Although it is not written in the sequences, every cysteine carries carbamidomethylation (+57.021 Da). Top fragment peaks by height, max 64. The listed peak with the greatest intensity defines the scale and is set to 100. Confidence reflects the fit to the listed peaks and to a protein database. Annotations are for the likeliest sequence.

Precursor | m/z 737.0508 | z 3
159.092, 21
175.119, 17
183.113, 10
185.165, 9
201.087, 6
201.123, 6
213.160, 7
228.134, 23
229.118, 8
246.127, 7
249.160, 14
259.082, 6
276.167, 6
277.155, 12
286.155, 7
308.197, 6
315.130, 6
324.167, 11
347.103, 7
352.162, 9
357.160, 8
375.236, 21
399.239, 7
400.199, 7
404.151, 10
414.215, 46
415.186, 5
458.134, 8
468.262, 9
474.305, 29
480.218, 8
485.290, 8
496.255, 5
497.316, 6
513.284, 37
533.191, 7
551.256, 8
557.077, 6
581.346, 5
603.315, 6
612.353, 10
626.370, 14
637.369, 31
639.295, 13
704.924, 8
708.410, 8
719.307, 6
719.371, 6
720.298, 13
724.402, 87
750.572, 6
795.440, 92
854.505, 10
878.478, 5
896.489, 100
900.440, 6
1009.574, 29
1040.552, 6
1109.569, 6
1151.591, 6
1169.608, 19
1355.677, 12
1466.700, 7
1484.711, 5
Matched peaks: immonium W (159.092), y1 (175.119), int. VT-H2O (183.113), int. VI-CO (185.165), int. VT (201.123), int. VI (213.160), b2 (228.134), int. VE (229.118), y2 (276.167), int. WV (286.155), int. GEC (347.103), y3 (375.236), int. WVI (399.239), int. NWV (400.199), b3 (414.215), int. VEGE (415.186), y4 (474.305), a4 (485.290), b4-NH3 (496.255), b4 (513.284), b5 (626.370), y5 (637.369), b6-NH3 (708.410), y6 (724.402), y7 (795.440), y8-H2O (878.478), y8 (896.489), y9 (1009.574), b9 (1040.552), y10-H2O (1151.591), y10 (1169.608), y12 (1355.677), y13-H2O (1466.700), y13 (1484.711)
Plausible peptides:
1. LNWVIVEGECLTASYVVTR (confidence 0.99)
Mods: only the fixed ones; Mass error: +2.6 ppm; Explained intensity: 75%; Bonds covered: 16 of 18; Precursor neutral mass: 2208.131 Da; Residues the ladder does not order: L1-N2, G8-E9

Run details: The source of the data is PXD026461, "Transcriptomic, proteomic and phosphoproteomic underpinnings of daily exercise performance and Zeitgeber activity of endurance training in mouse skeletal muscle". The sample originates from Mus musculus. Muscle lysed in 8 M urea, trypsin digested; phosphopeptides enriched by Fe(III)-IMAC; unmodified peptides TMT10plex or TMTpro 16plex labelled and high-pH fractionated; nanoLC C18 DDA HCD on Q Exactive HF or Orbitrap Fusion Lumos.